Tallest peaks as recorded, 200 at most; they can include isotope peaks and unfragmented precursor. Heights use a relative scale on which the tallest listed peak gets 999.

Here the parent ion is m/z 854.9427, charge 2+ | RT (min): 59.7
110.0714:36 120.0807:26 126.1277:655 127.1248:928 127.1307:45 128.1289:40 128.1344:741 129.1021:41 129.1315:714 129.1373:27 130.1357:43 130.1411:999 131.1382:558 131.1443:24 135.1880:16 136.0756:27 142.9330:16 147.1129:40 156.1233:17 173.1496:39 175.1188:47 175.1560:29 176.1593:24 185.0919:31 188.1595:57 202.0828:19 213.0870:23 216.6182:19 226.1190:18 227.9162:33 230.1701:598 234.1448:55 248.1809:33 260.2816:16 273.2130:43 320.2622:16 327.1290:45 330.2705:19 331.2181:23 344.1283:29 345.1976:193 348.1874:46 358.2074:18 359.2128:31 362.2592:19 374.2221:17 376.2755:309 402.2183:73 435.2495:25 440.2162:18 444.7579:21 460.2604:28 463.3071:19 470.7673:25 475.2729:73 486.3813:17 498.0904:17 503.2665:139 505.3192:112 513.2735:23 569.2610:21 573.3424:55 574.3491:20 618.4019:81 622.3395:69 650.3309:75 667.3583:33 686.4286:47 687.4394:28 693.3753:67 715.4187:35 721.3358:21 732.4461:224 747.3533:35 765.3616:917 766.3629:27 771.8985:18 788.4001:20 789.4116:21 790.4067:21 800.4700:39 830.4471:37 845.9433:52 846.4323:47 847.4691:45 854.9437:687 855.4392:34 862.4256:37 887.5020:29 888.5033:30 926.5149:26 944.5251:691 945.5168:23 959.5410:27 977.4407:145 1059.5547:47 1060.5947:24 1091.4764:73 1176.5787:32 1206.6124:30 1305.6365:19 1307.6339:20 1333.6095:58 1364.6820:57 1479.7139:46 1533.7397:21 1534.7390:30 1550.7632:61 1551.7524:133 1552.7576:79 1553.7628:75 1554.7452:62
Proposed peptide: [TMT6plex]-DGTFDPDNLEK[TMT6plex]
Probability: 0.99
Modifications: a TMT 6/10/11-plex tag on the N-terminus and a TMT 6/10/11-plex tag on K11
Theoretical neutral mass: 1707.8721 Da
Mass error: -0.7 ppm
Intensity explained: 82%
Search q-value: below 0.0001
From protein: Large ribosomal subunit protein mL41 (MRPL41, Q8IXM3)
Species: Homo sapiens
Residues the ladder does not order: none
Identified fragments: 376.28 [y1], 505.32 [y2], 618.40 [y3], 732.45 [y4], 847.47 [y5], 944.53 [y6], 1059.55 [y7], 1206.61 [y8], 1364.68 [y10], 345.20 [b1], 402.22 [b2], 503.27 [b3], 650.33 [b4], 765.36 [b5], 977.44 [b7], 1091.48 [b8], 1333.61 [b10], 715.42 [y4-17], 830.45 [y5-17], 926.51 [y6-18], 747.35 [b5-18], 374.22 [a2], 475.27 [a3], 622.34 [a4], 845.94 [prec-18(2+)], 846.43 [prec-17(2+)], 854.94 [prec(2+)], 185.09 [internal DP-28], 213.09 [internal DP], 327.13 [internal PDN], 440.22 [internal PDNL], 120.08 [Imm-F], 230.17 [tag ion], 126.13 [reporter ion], 127.12 [reporter ion], 127.13 [reporter ion], 128.13 [reporter ion], 128.13 [reporter ion], 129.13 [reporter ion], 129.14 [reporter ion], 130.14 [reporter ion], 130.14 [reporter ion], 131.14 [reporter ion], 131.14 [reporter ion], 766.36 [b5 iso1], 855.44 [prec(2+) iso1]

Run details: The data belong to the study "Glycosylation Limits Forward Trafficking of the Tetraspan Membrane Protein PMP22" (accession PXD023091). Sample from Homo sapiens. Peptides were produced with trypsin as the protease. These are HCD spectra.